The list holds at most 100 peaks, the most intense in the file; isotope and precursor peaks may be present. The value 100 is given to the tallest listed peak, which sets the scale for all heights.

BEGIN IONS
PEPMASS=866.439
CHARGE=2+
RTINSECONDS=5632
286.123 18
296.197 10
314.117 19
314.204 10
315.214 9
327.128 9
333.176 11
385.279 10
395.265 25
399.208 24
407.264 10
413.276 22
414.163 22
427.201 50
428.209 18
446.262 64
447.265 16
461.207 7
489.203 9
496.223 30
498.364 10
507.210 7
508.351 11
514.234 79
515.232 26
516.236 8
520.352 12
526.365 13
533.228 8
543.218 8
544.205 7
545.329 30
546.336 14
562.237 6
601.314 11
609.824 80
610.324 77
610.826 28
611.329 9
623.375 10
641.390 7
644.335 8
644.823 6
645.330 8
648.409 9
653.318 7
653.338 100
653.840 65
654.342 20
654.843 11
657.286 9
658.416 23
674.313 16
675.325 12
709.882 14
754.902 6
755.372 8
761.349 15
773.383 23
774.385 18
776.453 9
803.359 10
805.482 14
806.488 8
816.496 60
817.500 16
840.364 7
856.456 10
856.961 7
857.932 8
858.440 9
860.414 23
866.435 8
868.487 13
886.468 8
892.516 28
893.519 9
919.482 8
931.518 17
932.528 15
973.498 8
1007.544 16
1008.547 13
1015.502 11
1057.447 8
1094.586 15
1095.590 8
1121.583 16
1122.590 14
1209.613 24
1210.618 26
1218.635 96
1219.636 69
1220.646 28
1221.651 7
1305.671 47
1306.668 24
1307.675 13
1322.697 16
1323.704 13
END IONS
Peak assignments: 333.176 = y3+ +EGK, 446.262 = y4+ +L, 545.329 = y5+ +V, 658.416 = y6+ +L, 805.482 = y7+ +F, 892.516 = y8+ +S, 1007.544 = y9+ +D, 1121.583 = y10+ +N, 1218.635 = y11+ +P, 609.824 = y11++, 1305.671 = y12+ +S, 653.338 = y12++, 709.882 = y13++ +I, 314.117 = b3+ +C(+39.99)GI, 427.201 = b4+ +I, 514.234 = b5+ +S, 840.364 = b8+ +PND, 641.390 = y6-NH3+, 601.314 = y11-NH3++, 644.335 = y12-H2O++, 644.823 = y12-NH3++, 496.223 = b5-H2O+, 286.123 = a3+, 399.208 = a4+, 866.435 = prec++, 327.128 = int(PND), 414.163 = int(SPND), 674.313 = int(PNDSFL), 428.209 = b4+ iso1, 447.265 = y4+ iso1, 515.232 = b5+ iso1, 516.236 = b5+ iso2, 546.336 = y5+ iso1, 610.324 = y11++ iso1, 610.826 = y11++ iso2, 611.329 = y11++ iso3, 645.330 = y12-NH3++ iso1, 653.840 = y12++ iso1, 654.342 = y12++ iso2, 654.843 = y12++ iso3, 806.488 = y7+ iso1, 893.519 = y8+ iso1, 1008.547 = y9+ iso1, 1122.590 = y10+ iso1, 1219.636 = y11+ iso1, 1220.646 = y11+ iso2, 1221.651 = y11+ iso3, 1306.668 = y12+ iso1, 1307.675 = y12+ iso2
Shortlist:
1) C(+39.99)GIISPNDSFLVLEGK (leaning)

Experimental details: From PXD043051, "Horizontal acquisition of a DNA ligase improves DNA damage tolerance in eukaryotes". Origin (species): Adineta vaga. Sample details: material: whole animal soluble protein extract. The peptides result from digestion with trypsin. The mass spectrometer used for acquisition was timsTOF Pro.